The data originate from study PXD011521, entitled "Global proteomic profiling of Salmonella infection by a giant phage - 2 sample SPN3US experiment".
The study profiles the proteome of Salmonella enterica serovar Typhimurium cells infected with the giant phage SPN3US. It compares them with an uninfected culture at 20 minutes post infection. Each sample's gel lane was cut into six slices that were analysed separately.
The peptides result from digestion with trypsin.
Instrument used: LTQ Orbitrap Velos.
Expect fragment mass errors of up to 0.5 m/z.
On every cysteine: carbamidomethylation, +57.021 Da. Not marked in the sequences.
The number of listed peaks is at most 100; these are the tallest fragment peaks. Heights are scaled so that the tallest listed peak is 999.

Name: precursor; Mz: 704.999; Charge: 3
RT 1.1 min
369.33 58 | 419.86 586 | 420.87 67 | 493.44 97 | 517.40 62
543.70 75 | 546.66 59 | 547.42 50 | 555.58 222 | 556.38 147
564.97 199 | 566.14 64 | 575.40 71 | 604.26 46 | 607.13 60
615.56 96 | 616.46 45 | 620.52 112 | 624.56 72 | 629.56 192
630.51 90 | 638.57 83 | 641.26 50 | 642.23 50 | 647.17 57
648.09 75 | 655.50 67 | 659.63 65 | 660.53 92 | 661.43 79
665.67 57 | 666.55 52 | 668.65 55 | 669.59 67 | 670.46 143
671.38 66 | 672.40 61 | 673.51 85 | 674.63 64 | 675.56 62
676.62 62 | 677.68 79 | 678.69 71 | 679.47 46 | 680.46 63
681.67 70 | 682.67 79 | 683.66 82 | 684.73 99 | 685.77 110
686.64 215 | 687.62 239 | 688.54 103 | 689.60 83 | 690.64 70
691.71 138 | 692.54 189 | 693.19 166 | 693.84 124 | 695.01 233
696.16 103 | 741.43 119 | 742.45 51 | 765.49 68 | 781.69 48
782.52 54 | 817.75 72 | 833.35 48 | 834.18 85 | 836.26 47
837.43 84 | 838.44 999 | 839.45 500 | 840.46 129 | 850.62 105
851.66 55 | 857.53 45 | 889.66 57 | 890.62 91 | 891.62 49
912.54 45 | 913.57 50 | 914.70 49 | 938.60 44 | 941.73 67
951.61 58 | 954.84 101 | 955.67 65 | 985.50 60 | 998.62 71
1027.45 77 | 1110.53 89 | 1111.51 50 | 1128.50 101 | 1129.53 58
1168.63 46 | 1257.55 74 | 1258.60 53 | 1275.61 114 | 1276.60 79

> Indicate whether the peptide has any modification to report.
No, none to report.

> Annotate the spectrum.
y3 +HGR 369.33, y5 +DW 670.46, y6 +A 741.43, y7 +P 838.44, y7^2 419.86, y8 +F 985.50, y8^2 493.44, y14^2 850.62, b7 765.49, b8 +F 912.54, b9 +D 1027.45, b10 +T 1128.50, b10^2 564.97, b11 +F 1275.61, b11^2 638.57, b10-H2O 1110.53, b11-H2O^2 629.56, y5 isotope 671.38, y6 isotope 742.45, y7 isotope 839.45, b10-H2O isotope 1111.51, b10 isotope 1129.53, b11 isotope 1276.60

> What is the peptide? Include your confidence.
ATLQHDVFDTFPADWHGR
Confidence in the match: near certain, 99%

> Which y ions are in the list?
y3, y5, y6, y7, y8 and y14.

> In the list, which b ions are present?
b7, b8, b9, b10 and b11.

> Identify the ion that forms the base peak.
At m/z 838.44: y7, corresponding to the last 7 residues (PADWHGR), charge 1+.

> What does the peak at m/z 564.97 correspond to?
The peak at m/z 564.97 comes from b10^2, that is, the first 10 residues (ATLQHDVFDT), charge 2+.